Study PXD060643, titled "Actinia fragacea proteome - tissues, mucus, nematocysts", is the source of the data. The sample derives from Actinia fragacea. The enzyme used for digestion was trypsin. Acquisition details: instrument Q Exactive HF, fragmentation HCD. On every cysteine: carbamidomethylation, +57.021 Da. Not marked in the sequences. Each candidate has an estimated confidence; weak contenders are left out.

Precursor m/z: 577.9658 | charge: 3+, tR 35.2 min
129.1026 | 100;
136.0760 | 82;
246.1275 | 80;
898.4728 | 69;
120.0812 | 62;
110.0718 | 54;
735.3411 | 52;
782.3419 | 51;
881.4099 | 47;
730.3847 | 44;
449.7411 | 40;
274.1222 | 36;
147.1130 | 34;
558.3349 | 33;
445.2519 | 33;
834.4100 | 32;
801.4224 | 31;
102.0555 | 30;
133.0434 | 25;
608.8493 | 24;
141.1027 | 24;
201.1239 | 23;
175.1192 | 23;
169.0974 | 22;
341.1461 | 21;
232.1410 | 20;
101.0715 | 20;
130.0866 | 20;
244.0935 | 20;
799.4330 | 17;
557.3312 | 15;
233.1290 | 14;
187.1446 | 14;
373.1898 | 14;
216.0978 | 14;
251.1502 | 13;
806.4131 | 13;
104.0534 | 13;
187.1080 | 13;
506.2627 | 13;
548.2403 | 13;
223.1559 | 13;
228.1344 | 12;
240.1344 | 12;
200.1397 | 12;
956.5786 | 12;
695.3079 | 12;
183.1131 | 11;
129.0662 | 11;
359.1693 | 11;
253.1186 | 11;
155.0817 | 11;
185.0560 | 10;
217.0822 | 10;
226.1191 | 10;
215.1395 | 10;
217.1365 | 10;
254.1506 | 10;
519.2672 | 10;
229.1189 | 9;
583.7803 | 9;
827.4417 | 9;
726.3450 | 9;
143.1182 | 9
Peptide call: HIGPNTDVPAGDIGVGGR (very high)
PTMs: none; Elemental formula: C73H118N24O25; Calculated mass: 1730.8700 Da; Precursor error: +3.2 ppm; Source protein: Glutamate dehydrogenase (LOC116301251, A0A6P8IH17); Location: 198-215; Observed mass: 1730.876 Da
Peak annotations:
175.1192,y1
232.1410,y2
445.2519,y5
558.3349,y6
730.3847,y8
801.4224,y9
898.4728,y10
449.7411,y10++
251.1502,b2
519.2672,b5
735.3411,b7
834.4100,b8
359.1693,b7-H2O++
223.1559,a2
806.4131,a8
226.1191,internal PAG
244.0935,internal AGD
341.1461,internal PAGD
110.0718,H immonium